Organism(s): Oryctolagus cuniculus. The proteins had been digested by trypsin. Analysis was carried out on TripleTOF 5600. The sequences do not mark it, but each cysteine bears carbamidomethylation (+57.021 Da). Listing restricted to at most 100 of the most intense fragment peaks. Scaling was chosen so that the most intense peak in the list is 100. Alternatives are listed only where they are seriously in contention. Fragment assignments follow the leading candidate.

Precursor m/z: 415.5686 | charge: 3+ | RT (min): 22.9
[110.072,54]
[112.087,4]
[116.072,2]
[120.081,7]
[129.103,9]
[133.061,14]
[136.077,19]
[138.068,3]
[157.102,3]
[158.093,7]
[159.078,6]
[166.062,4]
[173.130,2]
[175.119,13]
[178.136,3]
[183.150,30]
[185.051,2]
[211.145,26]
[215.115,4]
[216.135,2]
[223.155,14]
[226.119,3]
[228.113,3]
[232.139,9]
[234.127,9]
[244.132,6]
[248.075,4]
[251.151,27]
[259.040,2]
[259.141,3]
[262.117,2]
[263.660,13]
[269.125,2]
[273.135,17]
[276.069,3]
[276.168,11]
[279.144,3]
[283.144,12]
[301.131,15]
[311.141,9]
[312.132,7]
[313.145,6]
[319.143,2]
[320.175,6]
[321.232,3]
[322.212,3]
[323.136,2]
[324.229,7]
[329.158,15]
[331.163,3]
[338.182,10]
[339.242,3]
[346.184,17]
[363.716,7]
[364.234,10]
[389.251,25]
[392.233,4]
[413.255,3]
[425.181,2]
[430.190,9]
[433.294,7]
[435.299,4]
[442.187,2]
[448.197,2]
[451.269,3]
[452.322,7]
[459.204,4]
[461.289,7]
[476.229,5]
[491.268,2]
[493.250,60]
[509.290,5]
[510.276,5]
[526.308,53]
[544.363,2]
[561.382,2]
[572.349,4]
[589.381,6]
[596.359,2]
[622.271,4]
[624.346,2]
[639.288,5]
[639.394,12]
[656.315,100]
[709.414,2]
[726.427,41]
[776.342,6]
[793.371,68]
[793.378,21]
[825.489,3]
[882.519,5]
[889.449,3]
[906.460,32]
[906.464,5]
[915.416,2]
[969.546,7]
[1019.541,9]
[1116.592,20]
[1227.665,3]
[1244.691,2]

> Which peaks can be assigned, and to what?
175.119 [y1 +R] | 232.139 [y2 +G] | 346.184 [y3 +N] | 493.250 [y4 +F] | 656.315 [y5 +Y] | 793.371 [y6 +H] | 906.460 [y7 +L] | 1019.541 [y8 +L] | 510.276 [y8++] | 1116.592 [y9 +P] | 339.242 [b3 +KPL] | 452.322 [b4 +L] | 589.381 [b5 +H] | 158.093 [y1-NH3] | 215.115 [y2-NH3] | 329.158 [y3-NH3] | 476.229 [y4-NH3] | 639.288 [y5-NH3] | 776.342 [y6-NH3] | 321.232 [b3-H2O] | 322.212 [b3-NH3] | 435.299 [b4-NH3] | 572.349 [b5-NH3] | 1244.691 [precursor] | 183.150 [int PL-CO] | 211.145 [int PL] | 223.155 [int LH-CO] | 251.151 [int LH] | 262.117 [int FN] | 273.135 [int HY-CO] | 283.144 [int YF-CO] | 301.131 [int HY] | 311.141 [int YF] | 324.229 [int PLL] | 364.234 [int LLH] | 425.181 [int YFN] | 448.197 [int HYF] | 461.289 [int PLLH] | 624.346 [int PLLHY] | 110.072 [Imm-H] | 112.087 [Imm-R-NH3] | 120.081 [Imm-F] | 136.077 [Imm-Y]

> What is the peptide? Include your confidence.
KPLLHYFNGR, 0.99

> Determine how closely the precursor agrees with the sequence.
Theoretical m/z 415.5681; mass error +1.1 ppm.

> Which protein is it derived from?
Glutathione S-transferase alpha I (Q08863), residues 4 to 13; it is shared, with other genes numbering 1.